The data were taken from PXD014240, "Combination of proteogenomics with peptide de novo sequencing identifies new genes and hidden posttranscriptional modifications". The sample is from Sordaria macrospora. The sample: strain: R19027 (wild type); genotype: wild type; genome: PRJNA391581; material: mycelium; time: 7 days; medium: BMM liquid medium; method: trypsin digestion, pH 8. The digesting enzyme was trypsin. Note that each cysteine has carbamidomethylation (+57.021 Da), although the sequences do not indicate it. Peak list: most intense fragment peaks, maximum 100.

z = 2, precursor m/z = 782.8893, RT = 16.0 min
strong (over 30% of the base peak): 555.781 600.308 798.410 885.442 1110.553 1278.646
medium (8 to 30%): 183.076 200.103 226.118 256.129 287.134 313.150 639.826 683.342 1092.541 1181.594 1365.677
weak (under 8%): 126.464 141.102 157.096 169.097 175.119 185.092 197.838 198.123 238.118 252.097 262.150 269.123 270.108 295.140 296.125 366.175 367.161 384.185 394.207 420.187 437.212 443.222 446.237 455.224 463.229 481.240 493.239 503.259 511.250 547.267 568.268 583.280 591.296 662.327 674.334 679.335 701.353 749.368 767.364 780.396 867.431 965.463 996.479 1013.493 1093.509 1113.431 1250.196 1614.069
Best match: AQSPAPQSPTPGP[Oxidation]ASR
Chance of being right: 70%
Observed mass: 1563.764 Da
Ions assigned: [(175.119, "y1"), (262.150, "y2"), (446.237, "y4"), (503.259, "y5"), (600.308, "y6"), (701.353, "y7"), (798.410, "y8"), (885.442, "y9"), (443.222, "y9(2+)"), (1013.493, "y10"), (1110.553, "y11"), (555.781, "y11(2+)"), (1181.594, "y12"), (591.296, "y12(2+)"), (1278.646, "y13"), (639.826, "y13(2+)"), (1365.677, "y14"), (683.342, "y14(2+)"), (200.103, "b2"), (287.134, "b3"), (384.185, "b4"), (455.224, "b5"), (767.364, "b8"), (965.463, "b10"), (583.280, "y6-17"), (780.396, "y8-18"), (867.431, "y9-18"), (996.479, "y10-17"), (1092.541, "y11-18"), (1093.509, "y11-17"), (547.267, "y11-17(2+)"), (674.334, "y14-18(2+)"), (183.076, "b2-17"), (269.123, "b3-18"), (270.108, "b3-17"), (366.175, "b4-18"), (367.161, "b4-17"), (437.212, "b5-18"), (662.327, "b7-18"), (749.368, "b8-18"), (141.102, "int PA-28"), (157.096, "int SP-28"), (169.097, "int PA"), (185.092, "int SP"), (198.123, "int PQ-28"), (226.118, "int PQ"), (238.118, "int SPA-18"), (256.129, "int SPA"), (295.140, "int QSP-18"), (313.150, "int QSP"), (394.207, "int PAPQ"), (481.240, "int PAPQS"), (511.250, "int PQSPT")]